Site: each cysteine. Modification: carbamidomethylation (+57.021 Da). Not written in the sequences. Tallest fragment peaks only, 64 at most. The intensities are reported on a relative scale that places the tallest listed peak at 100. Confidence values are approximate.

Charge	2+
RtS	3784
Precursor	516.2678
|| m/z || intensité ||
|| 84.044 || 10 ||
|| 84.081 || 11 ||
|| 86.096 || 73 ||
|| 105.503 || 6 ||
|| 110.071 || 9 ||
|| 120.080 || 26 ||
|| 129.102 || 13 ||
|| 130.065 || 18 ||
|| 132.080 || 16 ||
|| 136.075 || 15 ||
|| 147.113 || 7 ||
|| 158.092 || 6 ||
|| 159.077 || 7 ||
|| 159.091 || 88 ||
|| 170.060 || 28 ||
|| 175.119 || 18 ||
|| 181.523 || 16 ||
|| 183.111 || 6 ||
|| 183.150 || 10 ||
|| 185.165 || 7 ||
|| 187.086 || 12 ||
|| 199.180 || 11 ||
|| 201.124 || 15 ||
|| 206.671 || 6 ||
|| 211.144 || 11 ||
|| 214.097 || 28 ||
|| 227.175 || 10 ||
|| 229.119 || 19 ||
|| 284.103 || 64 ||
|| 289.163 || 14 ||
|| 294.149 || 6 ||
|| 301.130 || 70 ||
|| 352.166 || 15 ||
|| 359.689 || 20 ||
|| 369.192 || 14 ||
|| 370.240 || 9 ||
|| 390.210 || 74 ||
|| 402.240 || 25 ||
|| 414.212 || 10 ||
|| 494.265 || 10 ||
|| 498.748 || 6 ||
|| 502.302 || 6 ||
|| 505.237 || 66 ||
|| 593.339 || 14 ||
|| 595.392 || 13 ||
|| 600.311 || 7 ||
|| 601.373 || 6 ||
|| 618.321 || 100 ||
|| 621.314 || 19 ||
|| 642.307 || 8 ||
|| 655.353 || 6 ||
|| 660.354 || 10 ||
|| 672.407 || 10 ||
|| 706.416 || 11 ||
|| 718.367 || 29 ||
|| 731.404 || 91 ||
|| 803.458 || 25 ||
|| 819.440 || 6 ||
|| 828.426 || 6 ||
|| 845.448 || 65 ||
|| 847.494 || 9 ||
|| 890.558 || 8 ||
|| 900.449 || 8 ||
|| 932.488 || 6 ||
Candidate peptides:
* YHLLDSQR, probability 99%
Monoisotopic mass: 1030.5196 Da | Error: +1.4 ppm | Share of listed intensity explained: 40% | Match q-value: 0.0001 | Organism: Toxoplasma gondii | Precursor neutral mass: 1030.521 Da | Stretches of unproven order: Y1-H2, S6-Q7
Fragment assignments: 618.321: y5 | 731.404: y6 | 390.210: y3 | 86.096: immonium L/I | 301.130: b2 | 505.237: y4 | 175.119: y1 | 136.075: immonium Y | 84.044: immonium Q-NH3 | 414.212: b3 | 110.071: immonium H | 600.311: y5-H2O | 158.092: y1-NH3

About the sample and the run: Source species: Toxoplasma gondii ME49. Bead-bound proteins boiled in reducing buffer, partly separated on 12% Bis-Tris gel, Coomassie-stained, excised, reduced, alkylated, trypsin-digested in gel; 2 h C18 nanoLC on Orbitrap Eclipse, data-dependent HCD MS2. Recorded for this sample: strain: ME49; extract: in-gel tryptic digest. Digest: trypsin. Measurements were performed with Orbitrap Eclipse as the instrument.